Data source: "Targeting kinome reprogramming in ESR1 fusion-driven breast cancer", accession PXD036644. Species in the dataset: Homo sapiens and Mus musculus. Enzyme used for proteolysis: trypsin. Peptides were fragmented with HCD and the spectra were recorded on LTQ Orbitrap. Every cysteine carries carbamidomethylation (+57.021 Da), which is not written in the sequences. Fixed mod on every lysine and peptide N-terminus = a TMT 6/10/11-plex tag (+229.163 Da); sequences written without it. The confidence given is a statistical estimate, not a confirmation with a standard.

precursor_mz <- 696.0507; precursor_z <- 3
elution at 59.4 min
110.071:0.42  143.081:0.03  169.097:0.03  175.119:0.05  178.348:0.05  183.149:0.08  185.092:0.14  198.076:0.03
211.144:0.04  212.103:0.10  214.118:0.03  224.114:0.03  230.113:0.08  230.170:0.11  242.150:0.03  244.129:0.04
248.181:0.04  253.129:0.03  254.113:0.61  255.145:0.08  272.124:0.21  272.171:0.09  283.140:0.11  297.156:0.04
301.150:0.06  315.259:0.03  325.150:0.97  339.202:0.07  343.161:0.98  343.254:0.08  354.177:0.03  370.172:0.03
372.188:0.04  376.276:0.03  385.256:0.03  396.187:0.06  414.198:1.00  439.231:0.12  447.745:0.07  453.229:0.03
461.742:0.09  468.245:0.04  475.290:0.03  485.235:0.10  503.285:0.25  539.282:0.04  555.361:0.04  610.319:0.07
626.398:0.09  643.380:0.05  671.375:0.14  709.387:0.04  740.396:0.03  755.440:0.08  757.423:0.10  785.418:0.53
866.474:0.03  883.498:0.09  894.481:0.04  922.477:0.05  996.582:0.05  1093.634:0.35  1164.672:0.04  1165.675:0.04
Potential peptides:
1) LCPANHAPLQEAAVIPR [secure, 99%]
Chemical formula: C89[13C]4H153N26[15N]O25S; Calculated monoisotopic mass: 2085.1356 Da; Mass error: -2.6 ppm; Explained intensity: 49%; Cleavages seen: 14 of 16; Observed mass: 2085.130 Da; Specificity: one end was not made by the enzyme; Residues whose order the peaks leave open: P3-A4, A13-V14
Marked peaks: {"Imm-H": 110.071, "y1": 175.119, "cleaved tag": 230.170, "int AAV": 242.150, "int EAA-H2O": 254.113, "y2-NH3": 255.145, "int EAA": 272.124, "y2": 272.171, "int PAN": 283.140, "a1": 315.259, "int PLQ": 339.202, "b1": 343.254, "y3": 385.256, "b6-NH3++": 453.229, "b6++": 461.742, "int PLQE": 468.245, "a2": 475.290, "b2": 503.285, "int PLQEA": 539.282, "y5": 555.361, "int PLQEAA": 610.319, "y6": 626.398, "a4": 643.380, "b4": 671.375, "y7": 755.440, "a5": 757.423, "b5": 785.418, "y8-NH3": 866.474, "y8": 883.498, "a6": 894.481, "b6": 922.477, "y9": 996.582, "y10": 1093.634, "y11": 1164.672, "y11 M+1": 1165.675}